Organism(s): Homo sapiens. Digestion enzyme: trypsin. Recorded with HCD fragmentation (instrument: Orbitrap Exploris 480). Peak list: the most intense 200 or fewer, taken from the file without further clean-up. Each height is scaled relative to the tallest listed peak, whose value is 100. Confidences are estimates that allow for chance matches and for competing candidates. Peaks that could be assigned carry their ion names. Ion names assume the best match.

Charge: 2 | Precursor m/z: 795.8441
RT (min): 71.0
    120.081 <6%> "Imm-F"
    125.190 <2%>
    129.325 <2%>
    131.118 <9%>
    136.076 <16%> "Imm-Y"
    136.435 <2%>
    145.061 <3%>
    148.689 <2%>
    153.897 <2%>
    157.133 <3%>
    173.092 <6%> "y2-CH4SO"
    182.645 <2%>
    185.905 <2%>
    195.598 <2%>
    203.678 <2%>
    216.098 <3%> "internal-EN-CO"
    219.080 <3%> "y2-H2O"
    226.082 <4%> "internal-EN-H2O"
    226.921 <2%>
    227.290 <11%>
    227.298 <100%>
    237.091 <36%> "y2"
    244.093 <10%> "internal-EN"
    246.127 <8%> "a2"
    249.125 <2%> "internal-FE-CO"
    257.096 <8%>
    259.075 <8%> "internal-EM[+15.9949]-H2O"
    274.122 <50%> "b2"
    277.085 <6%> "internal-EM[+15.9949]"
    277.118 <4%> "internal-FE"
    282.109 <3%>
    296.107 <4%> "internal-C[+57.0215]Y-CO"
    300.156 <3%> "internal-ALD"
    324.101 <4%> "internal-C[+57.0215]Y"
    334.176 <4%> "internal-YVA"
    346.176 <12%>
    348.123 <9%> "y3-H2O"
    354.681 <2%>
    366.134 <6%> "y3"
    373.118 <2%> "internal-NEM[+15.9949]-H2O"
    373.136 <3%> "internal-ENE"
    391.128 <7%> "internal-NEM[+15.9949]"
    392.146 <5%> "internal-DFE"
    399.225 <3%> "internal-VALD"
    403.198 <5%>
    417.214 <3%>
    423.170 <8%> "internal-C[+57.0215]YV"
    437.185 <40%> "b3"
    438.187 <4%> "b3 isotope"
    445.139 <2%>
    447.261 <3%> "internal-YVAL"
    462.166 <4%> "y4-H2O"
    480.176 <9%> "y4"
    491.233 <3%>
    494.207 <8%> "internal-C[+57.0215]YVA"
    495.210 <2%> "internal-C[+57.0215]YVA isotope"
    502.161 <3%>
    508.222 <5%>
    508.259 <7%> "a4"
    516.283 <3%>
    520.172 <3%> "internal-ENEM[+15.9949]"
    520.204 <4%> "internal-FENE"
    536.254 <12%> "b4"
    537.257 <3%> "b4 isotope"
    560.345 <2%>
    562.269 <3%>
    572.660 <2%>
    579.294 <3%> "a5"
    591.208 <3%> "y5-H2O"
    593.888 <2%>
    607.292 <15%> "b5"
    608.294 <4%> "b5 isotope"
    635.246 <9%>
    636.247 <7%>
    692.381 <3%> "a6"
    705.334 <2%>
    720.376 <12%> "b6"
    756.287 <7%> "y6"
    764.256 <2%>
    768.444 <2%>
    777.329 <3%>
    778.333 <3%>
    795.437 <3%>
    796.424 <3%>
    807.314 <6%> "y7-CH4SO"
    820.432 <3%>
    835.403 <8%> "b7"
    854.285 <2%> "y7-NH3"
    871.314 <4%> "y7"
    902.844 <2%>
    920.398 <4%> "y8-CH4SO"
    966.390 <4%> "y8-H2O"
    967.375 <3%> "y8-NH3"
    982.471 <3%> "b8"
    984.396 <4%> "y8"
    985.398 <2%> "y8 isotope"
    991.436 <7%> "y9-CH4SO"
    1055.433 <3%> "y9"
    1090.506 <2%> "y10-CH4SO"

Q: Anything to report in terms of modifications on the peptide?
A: Yes. Modification entry: carbamidomethylation on C2 and oxidation on M12.

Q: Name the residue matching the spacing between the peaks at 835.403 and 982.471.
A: The distance between the peaks is 147.068, which fits the residue mass of phenylalanine (F), 147.068.

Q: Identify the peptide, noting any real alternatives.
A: LC[+57.0215]YVALDFENEM[+15.9949]A (0.99)

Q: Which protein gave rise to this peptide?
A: Actin, alpha skeletal muscle (ACTA1, P68133), residues 218 to 230 (shared; other genes: 3).